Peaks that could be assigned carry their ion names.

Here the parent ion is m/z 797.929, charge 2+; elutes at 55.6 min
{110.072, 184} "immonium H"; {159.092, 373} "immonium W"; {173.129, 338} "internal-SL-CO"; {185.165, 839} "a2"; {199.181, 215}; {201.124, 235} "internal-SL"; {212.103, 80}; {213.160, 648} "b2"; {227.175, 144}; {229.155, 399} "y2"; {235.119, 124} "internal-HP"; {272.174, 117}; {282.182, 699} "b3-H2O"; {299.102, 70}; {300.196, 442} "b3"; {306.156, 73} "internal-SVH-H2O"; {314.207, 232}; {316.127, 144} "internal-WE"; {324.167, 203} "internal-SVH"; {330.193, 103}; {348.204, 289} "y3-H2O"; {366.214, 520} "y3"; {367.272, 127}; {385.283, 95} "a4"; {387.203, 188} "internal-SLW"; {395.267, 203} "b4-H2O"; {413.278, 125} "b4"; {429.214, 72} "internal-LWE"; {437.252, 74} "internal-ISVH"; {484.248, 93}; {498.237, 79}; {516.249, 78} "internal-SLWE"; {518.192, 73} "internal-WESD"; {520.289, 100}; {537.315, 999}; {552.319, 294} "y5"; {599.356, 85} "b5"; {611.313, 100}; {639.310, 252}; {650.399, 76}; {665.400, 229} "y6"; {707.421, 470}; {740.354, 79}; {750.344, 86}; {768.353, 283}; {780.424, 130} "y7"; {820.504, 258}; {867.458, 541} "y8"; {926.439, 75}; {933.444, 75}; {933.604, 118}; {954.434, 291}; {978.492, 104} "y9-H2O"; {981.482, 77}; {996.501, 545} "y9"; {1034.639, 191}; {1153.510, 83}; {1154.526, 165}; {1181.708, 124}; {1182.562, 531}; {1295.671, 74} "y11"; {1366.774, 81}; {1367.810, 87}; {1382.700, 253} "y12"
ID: LVSLWESDISVHPL
Reliability: near certain
Modifications: none
Intensity explained: 60%
Bond coverage: 10 of 13
Protein match: E3 ubiquitin-protein ligase E3D (UBE3D, Q7Z6J8)
Protein positions: 338-351
Observed mass: 1593.843 Da

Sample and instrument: The material is from Homo sapiens. Fragment ions were generated by HCD.